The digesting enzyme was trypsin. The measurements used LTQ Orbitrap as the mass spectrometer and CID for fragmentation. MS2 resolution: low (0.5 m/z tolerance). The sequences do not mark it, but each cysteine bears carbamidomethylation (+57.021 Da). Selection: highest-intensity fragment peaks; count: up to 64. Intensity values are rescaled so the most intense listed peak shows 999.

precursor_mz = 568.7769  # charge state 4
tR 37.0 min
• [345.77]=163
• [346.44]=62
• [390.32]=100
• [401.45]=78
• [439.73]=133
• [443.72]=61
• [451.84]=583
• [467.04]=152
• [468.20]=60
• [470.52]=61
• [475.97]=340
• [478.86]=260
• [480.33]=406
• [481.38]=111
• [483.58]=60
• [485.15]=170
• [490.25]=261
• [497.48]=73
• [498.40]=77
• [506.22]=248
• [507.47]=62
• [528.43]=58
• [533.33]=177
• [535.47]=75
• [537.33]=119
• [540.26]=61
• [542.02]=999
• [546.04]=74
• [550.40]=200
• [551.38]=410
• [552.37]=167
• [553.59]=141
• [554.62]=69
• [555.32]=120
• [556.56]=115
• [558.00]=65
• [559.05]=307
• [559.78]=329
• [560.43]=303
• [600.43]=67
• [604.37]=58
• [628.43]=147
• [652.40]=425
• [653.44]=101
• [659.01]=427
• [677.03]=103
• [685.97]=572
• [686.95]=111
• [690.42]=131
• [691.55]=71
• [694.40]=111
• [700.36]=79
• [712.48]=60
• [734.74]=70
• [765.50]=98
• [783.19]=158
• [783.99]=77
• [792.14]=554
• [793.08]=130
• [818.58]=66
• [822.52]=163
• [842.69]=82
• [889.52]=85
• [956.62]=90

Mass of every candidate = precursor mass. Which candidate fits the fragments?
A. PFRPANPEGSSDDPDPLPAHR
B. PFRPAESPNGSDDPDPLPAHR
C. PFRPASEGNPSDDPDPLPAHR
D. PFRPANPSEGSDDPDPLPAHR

C
Ion matches (b and y): 15 for A, 12 for B, 17 for C and 13 for D.

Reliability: 99%
Assignments: y6^2+ (345.77), y12^3+ (439.73), y8^2+ (451.84), b9^2+ (478.86), y4 (480.33), y4 iso1 (481.38), b4 (498.40), b5-H2O (551.38), b5-H2O iso1 (552.37), b12^2+ or a6 (628.43), y12^2+ (659.01), b13-H2O^2+ or y19^3+ (677.03), b13^2+ (685.97), y6 (690.42), y6 iso1 (691.55), b15^2+ (792.14), b9 (956.62)